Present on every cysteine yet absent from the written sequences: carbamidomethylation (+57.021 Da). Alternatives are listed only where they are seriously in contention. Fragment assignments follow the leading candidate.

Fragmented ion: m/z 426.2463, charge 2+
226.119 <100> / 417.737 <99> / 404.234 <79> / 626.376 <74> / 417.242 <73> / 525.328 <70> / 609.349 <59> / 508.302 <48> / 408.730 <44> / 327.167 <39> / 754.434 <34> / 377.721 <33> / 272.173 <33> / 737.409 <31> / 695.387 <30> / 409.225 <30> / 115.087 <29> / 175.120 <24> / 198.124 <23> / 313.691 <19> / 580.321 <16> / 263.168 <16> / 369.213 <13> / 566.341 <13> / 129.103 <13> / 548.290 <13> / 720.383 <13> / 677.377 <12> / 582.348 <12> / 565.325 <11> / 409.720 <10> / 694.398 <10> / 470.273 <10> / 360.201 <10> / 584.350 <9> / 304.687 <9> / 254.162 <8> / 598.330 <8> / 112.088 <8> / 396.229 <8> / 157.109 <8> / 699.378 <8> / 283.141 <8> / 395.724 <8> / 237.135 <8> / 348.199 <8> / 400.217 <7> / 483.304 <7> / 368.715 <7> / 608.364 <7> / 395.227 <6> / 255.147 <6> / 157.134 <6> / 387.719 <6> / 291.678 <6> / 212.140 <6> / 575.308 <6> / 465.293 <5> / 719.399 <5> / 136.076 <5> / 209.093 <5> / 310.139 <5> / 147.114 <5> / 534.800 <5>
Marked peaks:
  175.120 y1
  272.173 y2
  525.328 y4
  263.168 y4 2+
  626.376 y5
  313.691 y5 2+
  754.434 y6
  377.721 y6 2+
  226.119 b2
  327.167 b3
  580.321 b5
  677.377 b6
  157.109 y1-H2O
  254.162 y2-H2O
  255.147 y2-NH3
  508.302 y4-NH3
  608.364 y5-H2O
  609.349 y5-NH3
  304.687 y5-H2O 2+
  737.409 y6-NH3
  368.715 y6-H2O 2+
  209.093 b2-NH3
  310.139 b3-NH3
  198.124 a2
  417.242 p-H2O 2+
  417.737 p-NH3 2+
  112.088 R-NH3 immonium
Best hit: PQTPRPR 95%
Calculated monoisotopic mass: 850.4773 Da
Precursor mass error: +0.8 ppm
Matched intensity: 64%
Source protein: Serine/arginine repetitive matrix protein 2 (SRRM2, Q9UQ35)
Position in protein: 1490-1496
Residues whose order the peaks leave open: P4-R5

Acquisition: Sample species: Homo sapiens. These are HCD spectra.